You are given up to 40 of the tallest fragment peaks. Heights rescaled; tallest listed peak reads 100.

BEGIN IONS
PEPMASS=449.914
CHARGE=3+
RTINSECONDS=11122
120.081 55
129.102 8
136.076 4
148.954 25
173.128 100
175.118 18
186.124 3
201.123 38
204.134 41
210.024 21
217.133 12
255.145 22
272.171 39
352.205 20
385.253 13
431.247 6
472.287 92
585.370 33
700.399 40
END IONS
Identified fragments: y1 (175.118); y2 (272.171); y3 (385.253); y4 (472.287); y5 (585.370); y6 (700.399); b2 (201.123); y2-NH3 (255.145); a2 (173.128); immonium F (120.081)
Sequences that fit:
- SIFSNVDISIPR, confident, 99%
Modifications: none
Elemental formula: C60H98N16O19
Theoretical neutral mass: 1346.7194 Da
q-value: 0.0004
Protein: Intermembrane phospholipid transport system ATP-binding protein MlaF (mlaF, Q88P94)
Organism: Pseudomonas putida
Precursor neutral mass: 1346.720 Da
Residues the ladder does not order: S1-I2, F3-V6

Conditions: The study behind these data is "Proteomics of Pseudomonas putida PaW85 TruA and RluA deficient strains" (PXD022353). Taxon: Pseudomonas putida KT2440. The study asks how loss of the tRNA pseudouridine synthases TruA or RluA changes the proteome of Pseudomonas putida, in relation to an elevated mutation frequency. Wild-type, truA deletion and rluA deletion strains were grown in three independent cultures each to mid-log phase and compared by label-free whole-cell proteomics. Recorded for this sample: strain: PaW85 (KT2440 isogenic); material: whole cells; genotype: truA deletion; medium: M9 glucose + casamino acids; time: mid-log phase. The protein sample was treated with trypsin for digestion. These spectra were measured on LTQ Orbitrap XL.